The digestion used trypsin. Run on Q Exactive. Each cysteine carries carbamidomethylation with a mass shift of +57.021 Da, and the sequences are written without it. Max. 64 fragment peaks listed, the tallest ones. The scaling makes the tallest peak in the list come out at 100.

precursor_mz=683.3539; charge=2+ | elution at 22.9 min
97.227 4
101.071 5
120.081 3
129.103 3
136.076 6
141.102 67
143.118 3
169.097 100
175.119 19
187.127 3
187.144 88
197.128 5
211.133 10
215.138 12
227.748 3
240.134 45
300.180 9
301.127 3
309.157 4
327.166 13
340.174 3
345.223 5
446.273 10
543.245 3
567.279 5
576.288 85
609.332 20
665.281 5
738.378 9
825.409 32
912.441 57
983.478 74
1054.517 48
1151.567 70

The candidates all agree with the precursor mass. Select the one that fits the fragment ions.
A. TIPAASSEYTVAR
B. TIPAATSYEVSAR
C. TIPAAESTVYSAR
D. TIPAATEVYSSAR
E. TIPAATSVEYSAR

It is A, TIPAASSEYTVAR. Totals of matched b and y ions: 12 for A, 7 for B, 7 for C, 7 for D and 7 for E.

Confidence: 0.99
Ions assigned:
- y1, 175.119
- y3, 345.223
- y4, 446.273
- y5, 609.332
- y6, 738.378
- y7, 825.409
- y8, 912.441
- y9, 983.478
- y10, 1054.517
- y11, 1151.567
- y11²⁺, 576.288
- b2, 215.138
- y11-H2O²⁺, 567.279
- b2-H2O, 197.128
- a2, 187.144
- internal PA-CO, 141.102
- internal PA, 169.097
- internal PAA, 240.134
- internal PAAS, 327.166
- immonium Y, 136.076